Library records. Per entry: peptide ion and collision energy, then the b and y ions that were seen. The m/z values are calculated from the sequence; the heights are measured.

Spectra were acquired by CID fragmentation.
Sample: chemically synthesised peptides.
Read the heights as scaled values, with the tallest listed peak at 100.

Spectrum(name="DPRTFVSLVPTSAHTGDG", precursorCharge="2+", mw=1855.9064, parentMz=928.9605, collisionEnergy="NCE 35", peakList={833.931: (5, "b16^2"), 842.364: (9, "y9"), 871.447: (100, "y17^2"), 891.444: (2, "b17^2"), 1015.557: (3, "b9")})

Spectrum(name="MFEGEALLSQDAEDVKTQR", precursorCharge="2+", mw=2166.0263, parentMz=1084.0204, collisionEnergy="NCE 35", peakList={404.225: (8, "y3"), 465.180: (1, "b4"), 531.265: (2, "y9^2"), 532.320: (15, "y4"), 594.223: (2, "b5"), 595.294: (5, "y10^2"), 631.389: (41, "y5"), 638.810: (2, "y11^2"), 665.260: (6, "b6"), 695.352: (2, "y12^2"), 746.416: (19, "y6"), 751.894: (4, "y13^2"), 778.344: (14, "b7"), 787.413: (9, "y14^2"), 851.934: (14, "y15^2"), 875.458: (12, "y7"), 880.445: (22, "y16^2"), 882.411: (1, "b16^2"), 891.428: (18, "b8"), 944.966: (12, "y17^2"), 946.495: (54, "y8"), 978.460: (8, "b9"), 996.965: (4, "b18^2"), 1018.500: (8, "y18^2"), 1061.522: (48, "y9"), 1106.519: (2, "b10"), 1189.581: (20, "y10"), 1221.546: (11, "b11"), 1276.613: (100, "y11"), 1292.583: (3, "b12"), 1389.697: (60, "y12"), 1421.625: (5, "b13"), 1502.781: (21, "y13"), 1536.652: (22, "b14"), 1573.818: (13, "y14"), 1635.721: (10, "b15"), 1702.861: (2, "y15"), 1759.882: (2, "y16"), 1763.816: (3, "b16"), 1864.863: (2, "b17"), 1992.922: (4, "b18")})

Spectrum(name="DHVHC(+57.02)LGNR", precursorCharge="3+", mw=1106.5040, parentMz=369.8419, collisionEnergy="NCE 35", peakList={175.119: (19, "y1"), 230.137: (3, "y4^2"), 245.114: (19, "b4^2"), 253.093: (35, "b2"), 289.162: (3, "y2"), 310.153: (100, "y5^2"), 325.129: (65, "b5^2"), 346.183: (94, "y3"), 352.162: (32, "b3"), 378.682: (13, "y6^2"), 381.671: (19, "b6^2"), 410.182: (6, "b7^2"), 428.216: (100, "y7^2"), 459.267: (42, "y4"), 467.203: (10, "b8^2"), 489.220: (35, "b4"), 619.298: (16, "y5"), 649.251: (10, "b5")})

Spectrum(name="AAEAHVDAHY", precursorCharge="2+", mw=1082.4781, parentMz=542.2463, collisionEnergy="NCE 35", peakList={182.081: (5, "y1"), 272.124: (8, "b3"), 302.640: (1, "y5^2"), 319.140: (10, "y2"), 343.161: (5, "b4"), 371.169: (17, "y6^2"), 390.177: (52, "y3"), 406.688: (23, "y7^2"), 451.709: (100, "b9^2"), 471.209: (20, "y8^2"), 480.220: (20, "b5"), 505.204: (20, "y4"), 506.728: (17, "y9^2"), 579.289: (18, "b6"), 604.273: (26, "y5"), 694.315: (66, "b7"), 741.331: (36, "y6"), 765.353: (25, "b8"), 812.369: (16, "y7"), 902.411: (6, "b9"), 941.411: (7, "y8")})

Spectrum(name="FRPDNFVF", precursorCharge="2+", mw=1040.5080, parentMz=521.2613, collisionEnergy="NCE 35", peakList={166.086: (12, "y1"), 265.155: (5, "y2"), 304.177: (4, "b2"), 389.188: (7, "b6^2"), 438.722: (100, "b7^2"), 630.299: (1, "b5"), 738.346: (6, "y6"), 777.368: (21, "b6"), 876.436: (36, "b7")})

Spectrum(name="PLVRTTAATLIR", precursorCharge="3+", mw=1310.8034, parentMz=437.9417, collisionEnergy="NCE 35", peakList={175.119: (8, "y1"), 201.147: (3, "y3^2"), 211.144: (9, "b2"), 233.660: (3, "b4^2"), 251.671: (7, "y4^2"), 284.184: (2, "b5^2"), 287.190: (3, "y5^2"), 288.203: (12, "y2"), 310.213: (2, "b3"), 322.708: (2, "y6^2"), 334.708: (9, "b6^2"), 370.227: (11, "b7^2"), 373.232: (4, "y7^2"), 401.287: (19, "y3"), 405.745: (13, "b8^2"), 423.756: (85, "y8^2"), 456.269: (10, "b9^2"), 466.314: (2, "b4"), 501.806: (5, "y9^2"), 502.335: (30, "y4"), 512.811: (4, "b10^2"), 551.341: (100, "y10^2"), 567.361: (2, "b5"), 569.353: (3, "b11^2"), 573.372: (16, "y5"), 607.883: (89, "y11^2"), 644.409: (9, "y6"), 668.409: (4, "b6"), 739.446: (8, "b7"), 745.457: (1, "y7"), 810.483: (4, "b8"), 911.531: (1, "b9")})

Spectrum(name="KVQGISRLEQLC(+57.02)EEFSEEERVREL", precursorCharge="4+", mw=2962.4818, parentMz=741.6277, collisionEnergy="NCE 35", peakList={336.711: (3, "y5^2"), 401.233: (3, "y6^2"), 465.754: (1, "y7^2"), 506.301: (1, "b9^2"), 516.314: (1, "y4"), 570.330: (1, "b10^2"), 626.872: (2, "b11^2"), 647.325: (6, "y10^2"), 706.888: (1, "b12^2"), 711.847: (6, "y11^2"), 732.348: (4, "y17^3"), 771.409: (1, "b13^2"), 776.368: (4, "y12^2"), 784.381: (3, "y18^3"), 813.392: (10, "y19^3"), 816.732: (1, "b20^3"), 835.930: (3, "b14^2"), 851.087: (4, "y20^3"), 856.383: (6, "y13^2"), 870.094: (51, "y21^3"), 901.789: (3, "b22^3"), 909.464: (1, "b15^2"), 912.925: (69, "y14^2"), 944.803: (2, "b23^3"), 945.803: (100, "y23^3"), 976.955: (4, "y15^2"), 1017.502: (1, "b17^2"), 1041.476: (1, "y16^2"), 1098.018: (2, "y17^2")})

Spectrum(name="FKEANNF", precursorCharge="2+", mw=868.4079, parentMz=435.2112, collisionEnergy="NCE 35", peakList={166.086: (86, "y1"), 276.171: (75, "b2"), 280.129: (38, "y2"), 295.650: (4, "b5^2"), 352.672: (45, "b6^2"), 361.677: (23, "y6^2"), 394.172: (59, "y3"), 405.213: (44, "b3"), 465.209: (8, "y4"), 476.250: (57, "b4"), 590.293: (44, "b5"), 594.252: (80, "y5"), 704.336: (100, "b6"), 722.347: (28, "y6")})